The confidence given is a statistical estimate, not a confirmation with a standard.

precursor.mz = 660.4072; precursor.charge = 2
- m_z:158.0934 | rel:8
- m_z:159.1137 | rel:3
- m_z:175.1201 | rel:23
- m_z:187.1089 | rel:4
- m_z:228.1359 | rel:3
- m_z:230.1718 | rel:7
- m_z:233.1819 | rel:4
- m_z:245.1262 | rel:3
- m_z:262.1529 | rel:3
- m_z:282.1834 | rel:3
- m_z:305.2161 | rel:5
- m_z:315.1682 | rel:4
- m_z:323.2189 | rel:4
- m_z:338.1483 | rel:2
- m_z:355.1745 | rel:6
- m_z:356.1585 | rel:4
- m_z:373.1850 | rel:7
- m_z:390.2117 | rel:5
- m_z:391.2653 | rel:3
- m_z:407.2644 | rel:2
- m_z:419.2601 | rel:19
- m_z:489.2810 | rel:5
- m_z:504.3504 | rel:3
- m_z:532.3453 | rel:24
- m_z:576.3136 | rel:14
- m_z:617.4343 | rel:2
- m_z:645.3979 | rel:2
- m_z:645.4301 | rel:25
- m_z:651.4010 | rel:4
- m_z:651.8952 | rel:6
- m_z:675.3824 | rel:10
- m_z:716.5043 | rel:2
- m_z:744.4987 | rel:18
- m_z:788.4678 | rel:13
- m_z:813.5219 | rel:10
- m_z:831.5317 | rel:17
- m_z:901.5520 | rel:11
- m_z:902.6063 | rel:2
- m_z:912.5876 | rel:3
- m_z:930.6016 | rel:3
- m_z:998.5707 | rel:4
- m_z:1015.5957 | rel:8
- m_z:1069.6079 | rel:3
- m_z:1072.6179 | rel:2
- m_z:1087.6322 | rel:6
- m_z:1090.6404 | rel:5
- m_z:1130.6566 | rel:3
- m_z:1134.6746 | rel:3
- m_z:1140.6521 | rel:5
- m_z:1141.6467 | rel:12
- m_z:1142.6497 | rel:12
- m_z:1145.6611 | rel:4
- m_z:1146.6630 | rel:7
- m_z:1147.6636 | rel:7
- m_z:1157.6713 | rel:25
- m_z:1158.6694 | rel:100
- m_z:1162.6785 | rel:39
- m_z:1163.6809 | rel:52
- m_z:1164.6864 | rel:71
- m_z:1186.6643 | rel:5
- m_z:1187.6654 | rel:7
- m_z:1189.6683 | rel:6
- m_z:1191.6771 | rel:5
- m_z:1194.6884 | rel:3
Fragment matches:
- 175.1201: y1
- 262.1529: y2
- 390.2117: y3
- 489.2810: y4
- 576.3136: y5
- 675.3824: y6
- 788.4678: y7
- 901.5520: y8
- 419.2601: b1
- 532.3453: b2
- 645.4301: b3
- 744.4987: b4
- 831.5317: b5
- 930.6016: b6
- 158.0934: y1-NH3
- 245.1262: y2-NH3
- 373.1850: y3-NH3
- 813.5219: b5-H2O
- 912.5876: b6-H2O
- 391.2653: a1
- 504.3504: a2
- 617.4343: a3
- 716.5043: a4
- 902.6063: a6
- 651.4010: parent-H2O^2
- 651.8952: parent-NH3^2
- 315.1682: int SVQ
- 305.2161: cleaved tag
Interpretation: (+304.21)-NLLVSVQSR [99%]
Modifications: a TMTpro tag on the N-terminus; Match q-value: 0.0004; Protein match: Microtubule-actin cross-linking factor 1, isoforms 6/7 (Macf1, Q69ZZ9); Residues: 2440-2448; Precursor neutral mass: 1318.800 Da; Order not shown by the fragments: none

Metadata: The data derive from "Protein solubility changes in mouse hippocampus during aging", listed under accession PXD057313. Species: Mus musculus. Protein cleavage by trypsin. Instrument: Orbitrap Exploris 480 (fragmentation by HCD).